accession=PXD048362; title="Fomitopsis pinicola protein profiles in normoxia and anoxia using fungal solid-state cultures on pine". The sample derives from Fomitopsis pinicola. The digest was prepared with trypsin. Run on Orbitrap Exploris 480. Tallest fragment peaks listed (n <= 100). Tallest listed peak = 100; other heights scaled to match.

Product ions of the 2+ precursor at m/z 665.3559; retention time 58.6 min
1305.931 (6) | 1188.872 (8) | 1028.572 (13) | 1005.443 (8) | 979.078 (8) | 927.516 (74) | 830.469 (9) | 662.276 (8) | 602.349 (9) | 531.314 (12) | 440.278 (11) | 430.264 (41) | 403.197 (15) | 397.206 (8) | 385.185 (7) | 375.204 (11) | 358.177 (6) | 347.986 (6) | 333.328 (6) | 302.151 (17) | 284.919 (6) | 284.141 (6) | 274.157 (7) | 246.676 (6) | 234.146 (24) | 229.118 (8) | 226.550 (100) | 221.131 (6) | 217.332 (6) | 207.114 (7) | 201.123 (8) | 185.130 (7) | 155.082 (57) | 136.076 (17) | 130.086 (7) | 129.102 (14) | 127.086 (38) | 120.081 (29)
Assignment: GPFTPDLATPVSK
Estimated probability: 0.99
Theoretical neutral mass: 1328.6976 Da; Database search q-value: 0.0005; Specificity: one end was not made by the enzyme
Peak assignments: 120.08 [imm F]; 127.09 [a2]; 129.10 [y1-H2O]; 130.09 [y1-NH3]; 155.08 [b2]; 185.13 [int LA]; 201.12 [int DL-CO]; 229.12 [int DL]; 234.15 [y2]; 274.16 [a3]; 284.14 [b3-H2O]; 302.15 [b3]; 375.20 [a4]; 385.19 [b4-H2O]; 397.21 [int PDLA]; 403.20 [b4]; 430.26 [y4]; 531.31 [y5]; 602.35 [y6]; 830.47 [y8]; 927.52 [y9]; 1028.57 [y10]